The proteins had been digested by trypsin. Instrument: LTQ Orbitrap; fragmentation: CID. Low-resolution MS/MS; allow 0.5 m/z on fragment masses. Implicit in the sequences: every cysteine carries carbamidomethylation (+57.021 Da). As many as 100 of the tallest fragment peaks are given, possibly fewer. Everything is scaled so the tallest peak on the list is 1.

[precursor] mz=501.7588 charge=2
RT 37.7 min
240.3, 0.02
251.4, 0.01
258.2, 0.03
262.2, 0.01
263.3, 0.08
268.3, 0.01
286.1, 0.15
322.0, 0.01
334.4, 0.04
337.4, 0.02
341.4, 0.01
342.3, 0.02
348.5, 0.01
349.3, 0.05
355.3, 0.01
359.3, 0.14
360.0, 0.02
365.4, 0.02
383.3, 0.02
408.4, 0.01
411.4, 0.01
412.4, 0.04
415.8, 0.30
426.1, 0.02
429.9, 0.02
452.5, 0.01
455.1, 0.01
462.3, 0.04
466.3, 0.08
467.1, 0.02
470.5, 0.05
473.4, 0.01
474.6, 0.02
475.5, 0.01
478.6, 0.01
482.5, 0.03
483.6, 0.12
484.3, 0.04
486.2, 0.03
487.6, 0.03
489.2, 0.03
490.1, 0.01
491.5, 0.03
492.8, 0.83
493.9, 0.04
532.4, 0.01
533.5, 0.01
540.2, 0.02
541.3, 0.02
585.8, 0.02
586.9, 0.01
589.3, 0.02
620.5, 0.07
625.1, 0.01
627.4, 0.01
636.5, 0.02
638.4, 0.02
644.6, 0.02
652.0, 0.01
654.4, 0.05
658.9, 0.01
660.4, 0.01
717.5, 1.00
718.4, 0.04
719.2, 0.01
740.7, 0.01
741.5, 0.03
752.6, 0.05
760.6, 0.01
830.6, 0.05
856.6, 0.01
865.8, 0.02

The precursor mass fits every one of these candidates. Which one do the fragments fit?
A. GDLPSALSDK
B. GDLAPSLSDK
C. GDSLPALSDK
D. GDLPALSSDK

A. b and y ions matched: 17 for A, 13 for B, 12 for C and 13 for D.

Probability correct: 99%
Peak identities:
349.3: y3
462.3: y4
620.5: y6
717.5: y7
359.3: y7++
830.6: y8
415.8: y8++
286.1: b3
383.3: b4
654.4: b7
741.5: b8
636.5: b7-H2O
258.2: a3
492.8: prec-H2O++
718.4: y7 isotope